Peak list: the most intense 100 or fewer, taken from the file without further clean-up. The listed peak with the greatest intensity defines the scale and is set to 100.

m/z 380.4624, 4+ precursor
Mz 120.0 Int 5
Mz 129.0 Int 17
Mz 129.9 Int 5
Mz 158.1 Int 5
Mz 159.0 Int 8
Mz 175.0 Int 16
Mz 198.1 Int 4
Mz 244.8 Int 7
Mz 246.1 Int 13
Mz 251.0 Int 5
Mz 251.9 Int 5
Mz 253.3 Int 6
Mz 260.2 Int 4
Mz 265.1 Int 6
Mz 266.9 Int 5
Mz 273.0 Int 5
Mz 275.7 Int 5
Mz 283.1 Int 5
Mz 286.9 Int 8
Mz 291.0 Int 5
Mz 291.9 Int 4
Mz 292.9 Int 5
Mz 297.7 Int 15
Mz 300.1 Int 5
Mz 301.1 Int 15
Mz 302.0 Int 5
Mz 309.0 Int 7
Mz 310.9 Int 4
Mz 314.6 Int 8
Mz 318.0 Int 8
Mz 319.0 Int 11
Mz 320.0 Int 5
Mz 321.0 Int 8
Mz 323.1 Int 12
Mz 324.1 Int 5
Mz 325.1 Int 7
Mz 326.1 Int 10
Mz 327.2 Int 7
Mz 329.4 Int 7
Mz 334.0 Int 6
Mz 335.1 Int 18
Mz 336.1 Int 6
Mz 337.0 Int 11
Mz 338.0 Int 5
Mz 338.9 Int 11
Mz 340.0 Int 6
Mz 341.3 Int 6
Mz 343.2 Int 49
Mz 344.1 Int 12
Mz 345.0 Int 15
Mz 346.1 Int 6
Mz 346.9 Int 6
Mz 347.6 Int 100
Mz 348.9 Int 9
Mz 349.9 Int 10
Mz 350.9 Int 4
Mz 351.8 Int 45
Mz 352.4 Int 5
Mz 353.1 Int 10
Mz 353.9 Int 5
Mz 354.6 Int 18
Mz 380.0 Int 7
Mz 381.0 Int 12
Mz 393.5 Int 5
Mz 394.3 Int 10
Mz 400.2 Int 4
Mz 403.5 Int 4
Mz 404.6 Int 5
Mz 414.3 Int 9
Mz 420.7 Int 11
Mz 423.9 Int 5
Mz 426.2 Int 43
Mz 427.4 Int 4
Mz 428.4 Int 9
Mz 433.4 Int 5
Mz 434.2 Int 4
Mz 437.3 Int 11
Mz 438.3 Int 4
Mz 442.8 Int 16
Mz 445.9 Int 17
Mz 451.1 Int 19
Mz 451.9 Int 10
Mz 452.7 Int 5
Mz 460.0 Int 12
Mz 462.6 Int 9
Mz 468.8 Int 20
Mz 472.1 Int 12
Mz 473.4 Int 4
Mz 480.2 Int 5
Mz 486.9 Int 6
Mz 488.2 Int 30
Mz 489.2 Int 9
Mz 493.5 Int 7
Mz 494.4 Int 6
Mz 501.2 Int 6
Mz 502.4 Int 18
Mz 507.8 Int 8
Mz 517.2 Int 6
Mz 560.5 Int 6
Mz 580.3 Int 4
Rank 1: DKRFANWLKNAR
Probability correct: 99%
Precursor mass error: -0.7 ppm; Organism: Schizosaccharomyces pombe
Peak assignments: 120.0: F immonium | 159.0: W immonium | 175.0: y1 | 246.1: y2 | 394.3: y6++ | 400.2: b3 | 426.2: y10+++ | 460.0: b7++ | 488.2: y4 | 489.2: y4 13C

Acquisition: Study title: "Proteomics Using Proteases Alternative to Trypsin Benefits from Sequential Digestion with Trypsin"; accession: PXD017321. The sample was obtained from Schizosaccharomyces pombe OY26. Sample details: strain: oy26; material: whole cell lysate; extract: in-gel digest with AspN. Digested with Asp-N. Instrument = LTQ Orbitrap Elite; fragmentation = CID. Fragment masses are of low resolution, good to about 0.5 m/z.